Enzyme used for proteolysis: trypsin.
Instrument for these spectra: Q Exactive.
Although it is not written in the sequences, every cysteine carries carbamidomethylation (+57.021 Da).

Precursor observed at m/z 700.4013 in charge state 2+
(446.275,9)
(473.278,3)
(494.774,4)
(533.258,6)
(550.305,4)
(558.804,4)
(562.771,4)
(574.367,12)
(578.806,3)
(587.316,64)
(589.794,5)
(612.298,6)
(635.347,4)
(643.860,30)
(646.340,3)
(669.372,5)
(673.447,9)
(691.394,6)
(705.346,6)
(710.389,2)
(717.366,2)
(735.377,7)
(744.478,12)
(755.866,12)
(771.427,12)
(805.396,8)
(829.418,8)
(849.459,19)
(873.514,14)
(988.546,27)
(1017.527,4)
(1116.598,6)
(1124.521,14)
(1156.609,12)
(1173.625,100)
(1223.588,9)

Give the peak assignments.
y4 (446.275); y9(2+) (494.774); y10(2+) (558.804); y5 (574.367); y11-17(2+) (578.806); y11(2+) (587.316); y12-17(2+) (635.347); y12(2+) (643.860); y6 (673.447); p-18(2+) (691.394); y7 (744.478); y8 (873.514); y9 (988.546); y10 (1116.598); y11-17 (1156.609); y11 (1173.625)

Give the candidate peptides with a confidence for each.
IIGQDEAVKAISR [confident]

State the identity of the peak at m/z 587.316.
m/z 587.316 is assigned as y11(2+), that is, the last 11 residues (GQDEAVKAISR), charge 2+.

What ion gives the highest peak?
The signal at m/z 1173.625 corresponds to y11, namely the last 11 residues (GQDEAVKAISR), charge 1+.

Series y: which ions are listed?
y4, y5, y6, y7, y8, y9, y10, y11 and y12.

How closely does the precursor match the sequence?
The calculated m/z is 700.3988, so the error is +3.5 ppm.